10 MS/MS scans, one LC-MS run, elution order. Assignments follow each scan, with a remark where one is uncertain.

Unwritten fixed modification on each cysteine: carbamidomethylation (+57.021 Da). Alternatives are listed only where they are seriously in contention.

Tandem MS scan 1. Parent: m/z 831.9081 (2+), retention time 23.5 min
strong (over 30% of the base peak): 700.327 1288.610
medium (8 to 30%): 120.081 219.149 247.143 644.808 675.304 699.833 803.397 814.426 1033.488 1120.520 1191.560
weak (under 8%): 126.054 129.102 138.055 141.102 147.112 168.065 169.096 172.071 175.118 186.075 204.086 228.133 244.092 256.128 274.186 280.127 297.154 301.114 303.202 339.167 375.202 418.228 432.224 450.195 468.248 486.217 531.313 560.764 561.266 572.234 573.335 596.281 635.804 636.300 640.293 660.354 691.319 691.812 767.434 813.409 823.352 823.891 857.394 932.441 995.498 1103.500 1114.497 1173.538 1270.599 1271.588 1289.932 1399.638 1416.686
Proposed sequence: FVQPASTEKNEQER (99%)
Elemental formula: C70H111N21O26
Theoretical neutral mass: 1661.8009 Da
Identified fragments:
mz,ion
120.081,F immonium
141.102,PA-CO internal
169.096,PA internal
175.118,y1
219.149,a2
228.133,VQ internal
244.092,NE internal
247.143,b2
256.128,PAS internal
297.154,QPA internal
375.202,b3
486.217,PASTE internal
560.764,y9(2+)
561.266,y4
596.281,y10(2+)
635.804,y11-H2O(2+)
636.300,y11-NH3(2+)
644.808,y11(2+)
675.304,y5
699.833,y12-H2O(2+)
700.327,y12-NH3(2+)
803.397,y6
932.441,y7
1033.488,y8
1103.500,y9-NH3
1120.520,y9
1173.538,y10-H2O
1191.560,y10
1270.599,y11-H2O
1271.588,y11-NH3
1288.610,y11
1399.638,y12-NH3

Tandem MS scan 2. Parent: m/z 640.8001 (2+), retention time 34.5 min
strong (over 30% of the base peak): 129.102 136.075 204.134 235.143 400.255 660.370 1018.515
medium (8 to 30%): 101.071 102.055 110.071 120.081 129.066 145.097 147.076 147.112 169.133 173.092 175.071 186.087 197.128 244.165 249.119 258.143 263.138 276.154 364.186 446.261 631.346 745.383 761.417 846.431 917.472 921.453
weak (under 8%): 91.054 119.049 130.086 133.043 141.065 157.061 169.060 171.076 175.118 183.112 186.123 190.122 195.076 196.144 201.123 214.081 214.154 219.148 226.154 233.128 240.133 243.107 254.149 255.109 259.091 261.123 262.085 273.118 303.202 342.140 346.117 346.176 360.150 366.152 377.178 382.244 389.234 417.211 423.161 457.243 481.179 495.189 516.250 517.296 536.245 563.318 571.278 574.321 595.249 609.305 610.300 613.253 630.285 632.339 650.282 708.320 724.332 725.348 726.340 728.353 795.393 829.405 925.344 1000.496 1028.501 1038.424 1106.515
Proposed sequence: QLLCDNCTQK at M+1 (55%); else something unlisted (45%)
Identified fragments:
mz,ion
101.071,a1
129.102,y1-H2O
130.086,y1-NH3
133.043,C(cam) immonium
147.112,y1
214.154,a2
258.143,y2-NH3
536.245,y4
613.253,b5-NH3
630.285,b5
650.282,y5
925.344,y7
1038.424,y8

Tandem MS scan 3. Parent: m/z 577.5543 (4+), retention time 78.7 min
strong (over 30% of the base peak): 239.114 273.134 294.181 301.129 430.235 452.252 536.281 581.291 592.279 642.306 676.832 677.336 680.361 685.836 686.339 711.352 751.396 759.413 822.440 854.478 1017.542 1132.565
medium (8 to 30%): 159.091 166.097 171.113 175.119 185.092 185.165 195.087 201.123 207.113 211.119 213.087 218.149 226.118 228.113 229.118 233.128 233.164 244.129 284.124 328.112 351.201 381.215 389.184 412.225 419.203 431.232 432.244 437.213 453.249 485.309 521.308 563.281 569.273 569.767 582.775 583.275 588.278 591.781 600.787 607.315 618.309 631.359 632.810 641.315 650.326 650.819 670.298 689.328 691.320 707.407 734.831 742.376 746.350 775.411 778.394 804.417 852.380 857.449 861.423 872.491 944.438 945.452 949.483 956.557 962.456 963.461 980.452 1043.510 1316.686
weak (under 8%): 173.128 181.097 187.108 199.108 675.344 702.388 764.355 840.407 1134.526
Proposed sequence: HTPTPTEPTHTVAIAAVEASFK at M+2 (99%)
Elemental formula: C103H161N27O33
Theoretical neutral mass: 2304.1750 Da
Source protein: Pyruvate kinase (MEDL_53070, A0A8S3U4G4)
Protein's organism: Mytilus edulis
Identified fragments:
mz,ion
211.119,a2
239.114,b2
294.181,y2
381.215,y3
419.203,b4-H2O
437.213,b4
452.252,y4
536.281,PTHTV internal
563.281,y5-H2O
581.291,y5
591.781,b11-H2O(2+)
592.279,b11-H2O(2+) M+1
600.787,b11(2+)
641.315,b12-H2O(2+)
650.326,b12(2+)
676.832,b13-H2O(2+)
677.336,b13-H2O(2+) M+1
680.361,y6
685.836,b13(2+)
686.339,b13(2+) M+1
742.376,b14(2+)
746.350,b7-H2O
751.396,y7
764.355,b7
804.417,y8-H2O
822.440,y8
944.438,b9-H2O
962.456,b9
963.461,b9 M+1

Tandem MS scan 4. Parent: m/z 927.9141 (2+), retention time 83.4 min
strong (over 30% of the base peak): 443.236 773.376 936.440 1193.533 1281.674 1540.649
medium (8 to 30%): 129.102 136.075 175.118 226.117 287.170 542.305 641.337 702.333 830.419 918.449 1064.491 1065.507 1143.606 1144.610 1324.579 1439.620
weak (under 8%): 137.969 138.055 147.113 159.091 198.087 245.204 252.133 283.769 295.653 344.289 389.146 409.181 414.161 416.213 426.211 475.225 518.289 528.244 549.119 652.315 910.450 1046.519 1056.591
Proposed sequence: no confident match

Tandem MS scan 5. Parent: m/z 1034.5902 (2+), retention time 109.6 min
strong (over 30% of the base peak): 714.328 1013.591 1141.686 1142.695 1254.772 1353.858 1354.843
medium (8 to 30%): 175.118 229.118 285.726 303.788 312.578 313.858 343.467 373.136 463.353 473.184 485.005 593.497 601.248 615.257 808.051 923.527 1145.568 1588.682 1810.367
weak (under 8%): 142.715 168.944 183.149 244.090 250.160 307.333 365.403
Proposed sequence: VEDEQLVLKPSLSIELVR at M+1 (90%)
Elemental formula: C92H159N23O30
Theoretical neutral mass: 2066.1623 Da
Source protein: Inactive rhomboid protein 2 (MEDL_40396, A0A8S3T0R8)
Protein's organism: Mytilus edulis
Identified fragments:
mz,ion
175.118,y1
229.118,b2
373.136,DEQ internal
473.184,b4
601.248,b5
714.328,b6
1013.591,y9
1141.686,y10
1142.695,y10 M+1
1254.772,y11
1353.858,y12

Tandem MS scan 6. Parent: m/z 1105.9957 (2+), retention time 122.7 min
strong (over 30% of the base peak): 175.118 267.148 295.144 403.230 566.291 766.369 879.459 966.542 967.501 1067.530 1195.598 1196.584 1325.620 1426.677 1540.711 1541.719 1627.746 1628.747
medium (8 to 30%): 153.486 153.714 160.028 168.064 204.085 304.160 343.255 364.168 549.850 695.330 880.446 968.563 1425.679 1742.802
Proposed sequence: FFSSNSDTEQTSLAEYVER at M+1 (75%); else FFSSNSDTEQ(+0.98)TSLAEYVER (5%); else FFSSN(+0.98)SDTEQTSLAEYVER (5%)
Source protein: HSP90B (MEDL_30224, A0A8S3SEB5)
Protein's organism: Mytilus edulis
Identified fragments for the first candidate:
mz,ion
175.118,y1
267.148,a2
295.144,b2
304.160,y2
364.168,b3-H2O
403.230,y3
566.291,y4
695.330,y5
766.369,y6
879.459,y7
1067.530,y9
1195.598,y10
1425.679,y12
1426.677,y12 M+1
1540.711,y13
1541.719,y13 M+1
1627.746,y14
1628.747,y14 M+1

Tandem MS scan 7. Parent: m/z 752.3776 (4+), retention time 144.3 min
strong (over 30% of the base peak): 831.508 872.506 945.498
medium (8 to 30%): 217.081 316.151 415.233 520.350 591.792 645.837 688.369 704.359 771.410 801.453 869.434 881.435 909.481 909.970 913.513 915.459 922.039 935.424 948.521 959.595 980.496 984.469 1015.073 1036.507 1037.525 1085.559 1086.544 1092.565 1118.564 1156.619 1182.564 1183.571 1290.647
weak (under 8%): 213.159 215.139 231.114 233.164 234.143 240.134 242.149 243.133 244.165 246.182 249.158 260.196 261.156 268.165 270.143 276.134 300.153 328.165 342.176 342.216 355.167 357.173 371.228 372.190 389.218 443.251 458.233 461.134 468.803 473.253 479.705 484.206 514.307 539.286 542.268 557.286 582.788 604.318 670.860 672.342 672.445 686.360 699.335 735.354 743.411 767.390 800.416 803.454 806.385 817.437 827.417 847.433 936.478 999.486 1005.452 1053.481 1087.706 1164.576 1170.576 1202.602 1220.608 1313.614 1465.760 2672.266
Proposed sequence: VPAFVTAGGDCIFESNAIAHFLGNTQLR at M+1 (90%)
Elemental formula: C134H205N37O40S
Theoretical neutral mass: 3004.4865 Da
Source protein: Elongation factor 1-gamma (MEDL_43328, A0A8S3TL22)
Protein's organism: Mytilus edulis
Identified fragments:
mz,ion
268.165,b3
415.233,b4
514.307,b5
688.369,y6
743.411,b8
771.410,y14(2+)
800.416,b9
801.453,y7
827.417,y15-NH3(2+)
909.481,y16(2+)
915.459,b10
948.521,y8
1037.525,y18-NH3(2+)
1156.619,y10
1170.576,b12-H2O

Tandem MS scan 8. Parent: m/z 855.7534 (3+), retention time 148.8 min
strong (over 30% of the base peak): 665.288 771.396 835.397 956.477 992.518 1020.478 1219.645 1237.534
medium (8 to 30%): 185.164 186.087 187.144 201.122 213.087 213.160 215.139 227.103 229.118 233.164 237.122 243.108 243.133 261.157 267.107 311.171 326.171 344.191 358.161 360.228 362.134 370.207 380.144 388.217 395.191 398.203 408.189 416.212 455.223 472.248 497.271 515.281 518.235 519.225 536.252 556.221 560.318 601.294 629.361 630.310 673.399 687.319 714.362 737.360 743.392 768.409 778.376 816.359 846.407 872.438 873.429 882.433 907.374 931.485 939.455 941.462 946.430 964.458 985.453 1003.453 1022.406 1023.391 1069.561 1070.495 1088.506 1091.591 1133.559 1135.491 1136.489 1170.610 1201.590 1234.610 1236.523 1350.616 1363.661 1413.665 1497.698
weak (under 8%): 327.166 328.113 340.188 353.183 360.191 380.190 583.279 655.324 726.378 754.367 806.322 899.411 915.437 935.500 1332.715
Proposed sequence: AGSSLVDLESELETIGQGIEQM(+15.99)NK at M+1 (99%)
Elemental formula: C106H178N28O43S
Theoretical neutral mass: 2563.2323 Da
Source protein: DAB2 (MEDL_3082, A0A8S3PY17)
Protein's organism: Mytilus edulis
Identified fragments:
mz,ion
243.108,GQG internal
261.157,y2
344.191,y3-CH4SO
358.161,DLE internal
388.217,a5
398.203,b5-H2O
408.189,y3
416.212,b5
472.248,y4-CH4SO
497.271,b6-H2O
515.281,b6
518.235,y4-H2O
519.225,y4-NH3
536.252,y4
601.294,y5-CH4SO
630.310,b7
665.288,y5
743.392,b8
771.396,y7-CH4SO
778.376,y6
835.397,y7
872.438,b9
941.462,b10-H2O
946.430,y8-NH3
956.477,y9-CH4SO
1003.453,y9-NH3
1020.478,y9
1069.561,y10-CH4SO
1070.495,b11-H2O
1088.506,b11
1133.559,y10
1170.610,y11-CH4SO
1201.590,b12
1234.610,y11
1363.661,y12
1413.665,b14-H2O

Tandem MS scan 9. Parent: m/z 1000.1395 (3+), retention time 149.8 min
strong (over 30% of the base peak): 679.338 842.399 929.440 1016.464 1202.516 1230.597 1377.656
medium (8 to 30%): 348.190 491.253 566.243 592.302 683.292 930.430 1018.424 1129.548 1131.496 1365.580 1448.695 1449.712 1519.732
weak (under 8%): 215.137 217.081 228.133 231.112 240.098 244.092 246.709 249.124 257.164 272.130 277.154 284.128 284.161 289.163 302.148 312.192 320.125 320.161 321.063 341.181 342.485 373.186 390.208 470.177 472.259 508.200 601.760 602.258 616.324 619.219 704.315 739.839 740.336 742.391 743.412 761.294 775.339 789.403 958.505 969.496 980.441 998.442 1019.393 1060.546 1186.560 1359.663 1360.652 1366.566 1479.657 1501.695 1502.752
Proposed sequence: AAESEDSAEQLAYLAAFTISSYSTTTNR at M+1 (99%)
Elemental formula: C128H197N33O50
Theoretical neutral mass: 2996.3887 Da
Source protein: Oxysterol-binding protein (MEDL_33886, A0A8S3SNY9)
Protein's organism: Mytilus edulis
Identified fragments:
mz,ion
215.137,TI internal
217.081,ES internal
231.112,FT-H2O internal
249.124,FT internal
277.154,YL internal
289.163,y2
302.148,AFT-H2O internal
320.161,AFT internal
348.190,LAY internal
373.186,y3-NH3
390.208,y3
491.253,y4
592.302,y5
679.338,y6
761.294,b8
842.399,y7
929.440,y8
998.442,y9-H2O
1016.464,y9
1129.548,y10
1131.496,b11
1202.516,b12
1230.597,y11
1359.663,y12-H2O
1360.652,y12-NH3
1365.580,b13
1377.656,y12
1448.695,y13
1519.732,y14

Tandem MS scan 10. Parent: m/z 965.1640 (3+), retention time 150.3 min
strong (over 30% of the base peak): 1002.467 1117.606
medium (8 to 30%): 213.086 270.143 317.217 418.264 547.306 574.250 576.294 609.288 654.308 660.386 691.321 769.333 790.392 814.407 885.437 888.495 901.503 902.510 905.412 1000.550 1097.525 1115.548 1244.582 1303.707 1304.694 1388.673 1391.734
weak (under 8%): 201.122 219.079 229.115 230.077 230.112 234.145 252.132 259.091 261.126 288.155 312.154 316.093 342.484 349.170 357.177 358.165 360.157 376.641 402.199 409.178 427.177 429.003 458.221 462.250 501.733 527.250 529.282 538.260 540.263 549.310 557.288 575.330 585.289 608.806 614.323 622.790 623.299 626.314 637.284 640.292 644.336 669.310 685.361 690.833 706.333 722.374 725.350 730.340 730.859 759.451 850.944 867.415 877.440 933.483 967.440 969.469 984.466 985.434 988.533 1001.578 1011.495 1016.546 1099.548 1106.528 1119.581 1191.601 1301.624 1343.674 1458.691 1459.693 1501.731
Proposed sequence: ISSLNAQEIAHQVLSWLPDVDNLDSK at M+1 (98%)
Elemental formula: C127H202N34O43
Theoretical neutral mass: 2891.4665 Da
Identified fragments:
mz,ion
201.122,b2
234.145,y2
270.143,b3-H2O
288.155,b3
312.154,PDV internal
349.170,y3
427.177,PDVD internal
462.250,y4
501.733,y9(2+)
576.294,y5
654.308,PDVDNL internal
691.321,y6
790.392,y7
905.412,y8
933.483,y16(2+)
984.466,y9-H2O
985.434,y9-NH3
1002.467,y9
1097.525,y10-H2O
1115.548,y10
1301.624,y11
1388.673,y12
1391.734,b13
1501.731,y13

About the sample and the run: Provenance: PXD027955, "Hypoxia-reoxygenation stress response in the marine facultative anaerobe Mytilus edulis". This one is from Mytilus edulis. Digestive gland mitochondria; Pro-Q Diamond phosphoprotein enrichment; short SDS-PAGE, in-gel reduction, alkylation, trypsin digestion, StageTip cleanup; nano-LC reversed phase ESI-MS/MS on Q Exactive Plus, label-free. Digest: trypsin.